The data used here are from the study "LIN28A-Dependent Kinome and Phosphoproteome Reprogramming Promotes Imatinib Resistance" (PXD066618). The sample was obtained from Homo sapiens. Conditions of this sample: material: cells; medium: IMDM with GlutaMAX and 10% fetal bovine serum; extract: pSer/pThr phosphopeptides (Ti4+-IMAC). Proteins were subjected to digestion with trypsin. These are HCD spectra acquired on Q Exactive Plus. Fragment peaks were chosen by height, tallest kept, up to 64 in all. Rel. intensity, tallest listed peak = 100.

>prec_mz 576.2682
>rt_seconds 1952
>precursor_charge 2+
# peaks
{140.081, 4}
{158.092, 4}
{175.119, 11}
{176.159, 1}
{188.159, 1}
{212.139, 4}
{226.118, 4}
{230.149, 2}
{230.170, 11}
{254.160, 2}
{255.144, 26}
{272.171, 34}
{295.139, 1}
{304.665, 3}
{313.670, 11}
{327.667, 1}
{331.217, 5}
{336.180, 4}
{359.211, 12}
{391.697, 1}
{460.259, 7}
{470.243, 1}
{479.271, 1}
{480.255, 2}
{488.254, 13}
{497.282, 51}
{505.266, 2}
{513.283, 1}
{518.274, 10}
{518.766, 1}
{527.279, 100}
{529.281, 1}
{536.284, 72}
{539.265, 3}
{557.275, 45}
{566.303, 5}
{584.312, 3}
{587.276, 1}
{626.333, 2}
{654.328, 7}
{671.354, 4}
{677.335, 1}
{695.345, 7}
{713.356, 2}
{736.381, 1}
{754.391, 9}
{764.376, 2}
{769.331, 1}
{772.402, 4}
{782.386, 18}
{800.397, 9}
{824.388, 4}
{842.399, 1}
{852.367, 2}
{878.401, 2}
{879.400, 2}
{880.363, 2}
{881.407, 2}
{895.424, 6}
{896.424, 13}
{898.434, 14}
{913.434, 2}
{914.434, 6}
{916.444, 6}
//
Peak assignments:
175.12 → y1
272.17 → y2
497.28 → y4
359.21 → b1
488.25 → b2
880.36 → b5
158.09 → y1-NH3
254.16 → y2-H2O
255.14 → y2-NH3
479.27 → y4-H2O
480.26 → y4-NH3
566.30 → y5-H3PO4
695.35 → y6-H3PO4
470.24 → b2-H2O
557.28 → b3-H3PO4
654.33 → b4-H3PO4
782.39 → b5-H3PO4
331.22 → a1
460.26 → a2
852.37 → a5
527.28 → p-H3PO4(2+)
226.12 → PQ internal
230.17 → tag ion
Best hit: (+229.16)-EES(+79.97)PQPR
P(correct): 99%
Molecular formula: C42[13C]4H76N12[15N]O19P
Error: -0.4 ppm
Intensity explained: 62%
Bonds covered: 5 of 6
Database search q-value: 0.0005
Protein match: Protein CUSTOS (CUSTOS, Q96C57)
Residues: 136-142
Organism: Homo sapiens
Residues the ladder does not order: P4-Q5